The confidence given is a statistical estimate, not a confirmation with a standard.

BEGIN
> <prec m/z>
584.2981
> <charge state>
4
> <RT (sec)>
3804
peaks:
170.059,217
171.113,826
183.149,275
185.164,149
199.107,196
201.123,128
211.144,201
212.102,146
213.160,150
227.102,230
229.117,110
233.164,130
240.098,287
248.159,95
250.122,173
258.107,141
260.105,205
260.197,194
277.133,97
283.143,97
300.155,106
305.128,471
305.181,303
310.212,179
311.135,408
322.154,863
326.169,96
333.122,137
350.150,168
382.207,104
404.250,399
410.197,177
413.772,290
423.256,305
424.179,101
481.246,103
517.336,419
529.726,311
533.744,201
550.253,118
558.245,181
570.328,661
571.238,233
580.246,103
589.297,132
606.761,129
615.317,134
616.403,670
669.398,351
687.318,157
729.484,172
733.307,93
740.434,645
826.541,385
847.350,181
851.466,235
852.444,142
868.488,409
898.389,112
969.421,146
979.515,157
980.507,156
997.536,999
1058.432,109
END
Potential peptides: {"WYPEVSHHC[Carbamidomethyl]PNTPIVLVGTK": "90%"}
Modifications: carbamidomethylation on C9
Calculated monoisotopic mass: 2333.1627 Da
Matched intensity: 26%
Bonds covered: 8 of 19
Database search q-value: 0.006
Precursor neutral mass: 2333.163 Da
Ion assignments:
- 248.159: y_2
- 305.181: y_3
- 310.212: internal-PIV
- 322.154: a_2
- 326.169: internal-PEV
- 350.150: b_2
- 404.250: y_4
- 413.772: y_8++
- 517.336: y_5
- 616.403: y_6
- 687.318: internal-PEVSHH
- 729.484: y_7
- 826.541: y_8

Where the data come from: Enzyme used for proteolysis: trypsin. Fragmentation was carried out by HCD, with Q Exactive HF-X as the instrument.